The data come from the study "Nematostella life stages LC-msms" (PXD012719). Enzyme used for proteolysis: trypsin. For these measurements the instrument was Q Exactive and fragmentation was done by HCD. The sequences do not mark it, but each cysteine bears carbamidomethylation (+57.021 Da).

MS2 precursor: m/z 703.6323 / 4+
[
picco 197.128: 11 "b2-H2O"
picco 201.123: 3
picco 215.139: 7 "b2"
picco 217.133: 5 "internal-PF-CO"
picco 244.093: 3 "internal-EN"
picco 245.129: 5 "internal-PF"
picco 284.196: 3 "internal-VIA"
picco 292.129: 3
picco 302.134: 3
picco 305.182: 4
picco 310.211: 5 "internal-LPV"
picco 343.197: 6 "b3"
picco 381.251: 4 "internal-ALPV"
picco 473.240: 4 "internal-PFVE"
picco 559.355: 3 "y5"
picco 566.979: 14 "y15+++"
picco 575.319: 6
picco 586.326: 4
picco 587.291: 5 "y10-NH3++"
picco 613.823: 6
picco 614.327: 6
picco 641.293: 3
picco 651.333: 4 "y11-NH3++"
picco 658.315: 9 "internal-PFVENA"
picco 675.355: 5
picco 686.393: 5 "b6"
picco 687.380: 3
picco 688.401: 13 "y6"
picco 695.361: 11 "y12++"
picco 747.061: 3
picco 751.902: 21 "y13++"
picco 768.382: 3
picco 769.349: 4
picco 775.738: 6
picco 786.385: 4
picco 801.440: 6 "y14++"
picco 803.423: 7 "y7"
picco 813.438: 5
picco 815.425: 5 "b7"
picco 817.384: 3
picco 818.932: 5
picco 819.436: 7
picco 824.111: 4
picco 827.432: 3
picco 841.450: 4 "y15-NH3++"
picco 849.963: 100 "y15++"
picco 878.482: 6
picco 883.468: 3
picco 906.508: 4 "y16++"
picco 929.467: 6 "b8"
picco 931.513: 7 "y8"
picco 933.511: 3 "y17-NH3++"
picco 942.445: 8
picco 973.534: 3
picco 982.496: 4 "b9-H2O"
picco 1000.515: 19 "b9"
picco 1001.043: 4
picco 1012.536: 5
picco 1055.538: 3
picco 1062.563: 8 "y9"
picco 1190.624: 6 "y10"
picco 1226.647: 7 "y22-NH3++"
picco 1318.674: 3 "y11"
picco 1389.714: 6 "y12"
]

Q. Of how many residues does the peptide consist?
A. Residue count: 25.

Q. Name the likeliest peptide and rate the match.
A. TLQPFVENALPVIAQQMKDESVVVR (almost certain, 99%)

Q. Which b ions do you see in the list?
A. b2, b3, b6, b7, b8 and b9.